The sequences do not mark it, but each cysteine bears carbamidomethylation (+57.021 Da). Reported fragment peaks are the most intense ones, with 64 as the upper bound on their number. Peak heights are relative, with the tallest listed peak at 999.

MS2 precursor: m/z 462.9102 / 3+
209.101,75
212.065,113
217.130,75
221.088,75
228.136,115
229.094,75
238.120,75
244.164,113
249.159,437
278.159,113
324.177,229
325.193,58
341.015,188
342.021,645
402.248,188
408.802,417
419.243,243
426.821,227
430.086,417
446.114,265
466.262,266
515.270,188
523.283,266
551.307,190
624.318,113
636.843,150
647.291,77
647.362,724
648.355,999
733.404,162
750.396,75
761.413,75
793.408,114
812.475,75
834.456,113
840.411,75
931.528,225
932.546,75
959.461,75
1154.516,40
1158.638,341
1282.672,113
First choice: NNLNPTWKPFR, probability 90%
Formula: C64H95N19O16 | Precursor error: -8.4 ppm | Backbone bonds with an ion: 8 of 10 | Taxon: Oncorhynchus mykiss | Measured neutral mass: 1385.709 Da | Residues the ladder does not order: P9-R11
Labelled peaks: y9 = 1158.638 | y7++ = 466.262 | y8++ = 523.283 | y3 = 419.243 | y7 = 931.528 | y5 = 733.404 | y10++ = 636.843 | b2-NH3 = 212.065 | y6 = 834.456 | b2 = 229.094 | b7 = 840.411

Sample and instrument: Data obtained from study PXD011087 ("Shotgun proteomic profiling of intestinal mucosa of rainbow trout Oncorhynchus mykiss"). organism=Oncorhynchus mykiss. Experimental condition: material: posterior intestinal mucosa; treatment: Yersinia ruckeri biotype 2 (A7959-11) bath exposure; time: 3 days post exposure; extract: FASP tryptic digest. The protease here was trypsin. Spectra from TripleTOF 5600.